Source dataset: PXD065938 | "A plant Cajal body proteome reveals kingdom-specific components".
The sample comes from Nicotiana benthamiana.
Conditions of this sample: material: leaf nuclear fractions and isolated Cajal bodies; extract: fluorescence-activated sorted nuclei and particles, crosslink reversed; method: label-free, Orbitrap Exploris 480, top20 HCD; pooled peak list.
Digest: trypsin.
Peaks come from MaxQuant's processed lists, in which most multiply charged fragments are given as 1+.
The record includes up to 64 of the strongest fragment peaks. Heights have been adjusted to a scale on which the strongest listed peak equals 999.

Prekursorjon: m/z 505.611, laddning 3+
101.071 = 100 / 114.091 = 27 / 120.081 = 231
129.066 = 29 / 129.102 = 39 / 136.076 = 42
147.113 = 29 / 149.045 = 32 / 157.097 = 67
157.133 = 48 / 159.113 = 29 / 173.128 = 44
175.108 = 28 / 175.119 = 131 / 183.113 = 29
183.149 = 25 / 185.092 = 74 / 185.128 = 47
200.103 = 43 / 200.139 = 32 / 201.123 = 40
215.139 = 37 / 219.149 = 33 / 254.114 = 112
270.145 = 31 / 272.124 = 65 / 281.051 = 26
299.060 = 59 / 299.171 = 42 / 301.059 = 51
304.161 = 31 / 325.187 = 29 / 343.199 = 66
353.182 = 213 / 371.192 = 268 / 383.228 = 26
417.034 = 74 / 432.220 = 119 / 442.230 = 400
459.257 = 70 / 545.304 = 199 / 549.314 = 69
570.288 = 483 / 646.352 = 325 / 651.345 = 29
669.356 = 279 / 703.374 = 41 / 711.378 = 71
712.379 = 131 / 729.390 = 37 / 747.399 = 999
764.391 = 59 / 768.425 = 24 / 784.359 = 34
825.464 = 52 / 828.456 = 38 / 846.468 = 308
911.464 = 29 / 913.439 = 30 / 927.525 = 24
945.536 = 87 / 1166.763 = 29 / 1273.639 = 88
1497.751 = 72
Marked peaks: 175.119 = y1 +R, 304.161 = y2 +E, 432.220 = y3 +Q, 545.304 = y4 +L, 646.352 = y5 +T, 747.399 = y6 +T, 846.468 = y7 +V, 945.536 = y8 +V, 185.092 = b2 +[Delta:H(2)C(2)]-AS, 272.124 = b3 +S, 371.192 = b4 +V, 442.230 = b5 +A, 570.288 = b6 +Q, 669.356 = b7 +V, 768.425 = b8 +V, 729.390 = y6-H2O, 828.456 = y7-H2O, 927.525 = y8-H2O, 254.114 = b3-H2O, 353.182 = b4-H2O, 651.345 = b7-H2O, 157.097 = a2, 343.199 = a4, 173.128 = int. VT-CO, 183.113 = int. VT-H2O, 200.103 = int. AQ, 201.123 = int. VT, 215.139 = int. TL, 299.171 = int. VAQ, 101.071 = Q immonium
Call: [Delta:H(2)C(2)]-ASSVAQVVTTLQER
Posterior probability: 90%
Mods: an acetaldehyde adduct on the N-terminus
Cleavages seen: 12 of 13
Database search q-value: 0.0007
Residues whose order the peaks leave open: A1-S2